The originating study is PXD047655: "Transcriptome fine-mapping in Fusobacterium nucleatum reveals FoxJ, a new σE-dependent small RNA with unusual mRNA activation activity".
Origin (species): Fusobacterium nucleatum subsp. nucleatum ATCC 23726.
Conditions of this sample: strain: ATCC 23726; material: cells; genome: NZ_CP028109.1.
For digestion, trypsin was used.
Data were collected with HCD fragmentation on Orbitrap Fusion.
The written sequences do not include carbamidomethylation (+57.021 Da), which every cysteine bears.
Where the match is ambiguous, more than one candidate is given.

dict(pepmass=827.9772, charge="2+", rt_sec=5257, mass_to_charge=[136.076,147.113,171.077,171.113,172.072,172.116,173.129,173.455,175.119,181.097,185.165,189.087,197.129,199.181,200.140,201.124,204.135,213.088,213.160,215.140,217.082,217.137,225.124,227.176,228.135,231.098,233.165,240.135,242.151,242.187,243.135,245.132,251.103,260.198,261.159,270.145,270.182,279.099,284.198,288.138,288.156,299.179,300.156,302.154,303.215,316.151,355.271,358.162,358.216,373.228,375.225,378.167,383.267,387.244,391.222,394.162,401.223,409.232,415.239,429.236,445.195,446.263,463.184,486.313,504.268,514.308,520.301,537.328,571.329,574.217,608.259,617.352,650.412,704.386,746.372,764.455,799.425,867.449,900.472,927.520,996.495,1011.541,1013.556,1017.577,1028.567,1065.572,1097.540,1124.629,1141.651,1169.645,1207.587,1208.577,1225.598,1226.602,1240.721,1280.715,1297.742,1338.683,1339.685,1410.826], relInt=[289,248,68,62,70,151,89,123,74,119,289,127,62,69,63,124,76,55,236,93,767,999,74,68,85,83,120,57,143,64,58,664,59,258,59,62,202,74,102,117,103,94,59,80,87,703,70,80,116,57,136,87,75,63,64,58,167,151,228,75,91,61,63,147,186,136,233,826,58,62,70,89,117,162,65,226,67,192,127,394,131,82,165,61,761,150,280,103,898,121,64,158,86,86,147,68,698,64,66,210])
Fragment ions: 147.11 (y1 +K) | 303.22 (y2 +R) | 537.33 (y4 +PH) | 650.41 (y5 +I) | 764.46 (y6 +N) | 927.52 (y7 +Y) | 1028.57 (y8 +T) | 1141.65 (y9 +L) | 571.33 (y9 2+) | 1240.72 (y10 +V) | 1297.74 (y11 +G) | 1410.83 (y12 +I) | 245.13 (b2 +ML) | 358.22 (b3 +I) | 415.24 (b4 +G) | 514.31 (b5 +V) | 520.30 (y4-NH3) | 1011.54 (y8-NH3) | 1124.63 (y9-NH3) | 1280.72 (y11-NH3) | 217.14 (a2) | 387.24 (a4) | 486.31 (a5) | 171.11 (internal IG) | 185.17 (internal VL-CO) | 197.13 (internal LT-H2O) | 199.18 (internal LI-CO) | 200.14 (internal NI-CO) | 213.16 (internal VL) | 215.14 (internal LT) | 227.18 (internal LI) | 228.14 (internal NI) | 270.18 (internal IGV) | 284.20 (internal LIG) | 383.27 (internal LIGV) | 391.22 (internal PHR) | 136.08 (imm. Y)
Sequences that fit:
#1 MLIGVLTYNIPHRK | very strong
Modifications: none
Monoisotopic mass: 1653.9389 Da
Precursor mass error: +0.6 ppm
Protein: phosphoribosylglycinamide formyltransferase 1 (purN, D5RFG8)
Residues: 1-14
Residues whose order the peaks leave open: M1-L2, P11-H12
Probable co-eluting peptide: TDVLQTEYSIEDIK, 2+, precursor 827.42. Ions: 217.08 (b2) | 260.20 (y2) | 316.15 (b3) | 375.23 (y3) | 429.24 (b4) | 504.27 (y4) | 617.35 (y5) | 704.39 (y6) | 867.45 (y7) | 996.50 (y8) | 1097.54 (y9) | 1225.60 (y10) | 1338.68 (y11)